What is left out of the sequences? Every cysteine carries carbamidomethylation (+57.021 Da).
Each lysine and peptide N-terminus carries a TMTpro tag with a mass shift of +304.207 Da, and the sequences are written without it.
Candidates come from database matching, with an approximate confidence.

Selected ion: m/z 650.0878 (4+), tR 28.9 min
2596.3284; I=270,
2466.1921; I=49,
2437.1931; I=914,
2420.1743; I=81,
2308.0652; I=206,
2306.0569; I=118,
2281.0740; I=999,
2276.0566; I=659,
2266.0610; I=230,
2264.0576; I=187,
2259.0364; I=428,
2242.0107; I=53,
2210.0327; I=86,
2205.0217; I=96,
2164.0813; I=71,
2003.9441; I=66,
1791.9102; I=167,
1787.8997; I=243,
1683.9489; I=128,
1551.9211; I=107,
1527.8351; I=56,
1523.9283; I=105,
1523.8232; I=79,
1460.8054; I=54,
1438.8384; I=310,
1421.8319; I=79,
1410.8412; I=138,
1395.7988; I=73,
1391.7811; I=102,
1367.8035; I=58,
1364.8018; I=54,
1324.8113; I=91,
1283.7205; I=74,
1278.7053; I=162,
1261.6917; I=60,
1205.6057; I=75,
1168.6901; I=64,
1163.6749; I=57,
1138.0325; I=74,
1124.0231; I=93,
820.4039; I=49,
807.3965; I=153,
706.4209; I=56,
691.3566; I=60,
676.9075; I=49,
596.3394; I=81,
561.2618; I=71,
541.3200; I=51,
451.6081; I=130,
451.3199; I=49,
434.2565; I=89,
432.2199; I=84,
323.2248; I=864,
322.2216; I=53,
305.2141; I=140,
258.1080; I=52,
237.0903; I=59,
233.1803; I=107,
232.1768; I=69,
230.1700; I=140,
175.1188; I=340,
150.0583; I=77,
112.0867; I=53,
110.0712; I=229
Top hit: EQEEQERLEKEEQER
Reliability: 0.90
Modified residues: only the fixed ones
Chemical formula: C95[13C]14H179N27[15N]4O41
Theoretical neutral mass: 2596.3226 Da
Share of listed intensity explained: 9%
Cleavages seen: 6 of 14
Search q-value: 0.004
Protein match: MAP7 domain-containing protein 2 (Map7d2, D4A4L4)
Location: 449-463
Measured neutral mass: 2596.322 Da
Annotation: 175.1188 [y1+]; 432.2199 [y3+]; 561.2618 [y4+]; 2164.0813 [y14+]; 434.2565 [b1+]; 691.3566 [b3+]; 820.4039 [b4+]; 112.0867 [imm. R-NH3]; 305.2141 [cleaved tag]

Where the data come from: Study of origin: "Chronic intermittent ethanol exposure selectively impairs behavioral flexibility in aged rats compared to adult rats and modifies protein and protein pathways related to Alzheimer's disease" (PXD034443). The sample was prepared from Rattus norvegicus. The sample: material: hippocampus; time: aged (70 weeks old at start); tmt mix: ethanol gavage and water gavage rats; fraction: 24. The protease used was trypsin. Acquired on Q Exactive HF.